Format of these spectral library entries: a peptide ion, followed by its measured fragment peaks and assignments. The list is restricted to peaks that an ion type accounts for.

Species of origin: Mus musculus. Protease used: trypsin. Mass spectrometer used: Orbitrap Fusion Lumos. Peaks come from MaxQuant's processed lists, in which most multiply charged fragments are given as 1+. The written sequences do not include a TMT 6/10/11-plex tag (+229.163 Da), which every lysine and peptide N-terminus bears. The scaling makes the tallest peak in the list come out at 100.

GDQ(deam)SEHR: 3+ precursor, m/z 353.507
84.045	42	imm E-H2O
88.039	6	imm D
102.055	31	imm E
110.072	43	imm H
112.087	4	imm R-NH3
156.593	10	y2++
158.093	8	y1-NH3
175.119	46	y1
212.109	5	y3-H2O++
230.171	20	whole tag
249.099	11	int EH-H2O
259.197	6	a1
267.109	4	int EH
287.193	20	b1
294.168	5	y2-H2O
295.152	5	y2-NH3
312.178	35	y2
402.220	100	b2
423.211	8	y3-H2O
441.221	8	y3
503.267	24	a3
528.253	8	y4
531.262	19	b3
590.299	8	a4
600.284	4	b4-H2O
618.294	3	b4
Confidence: confident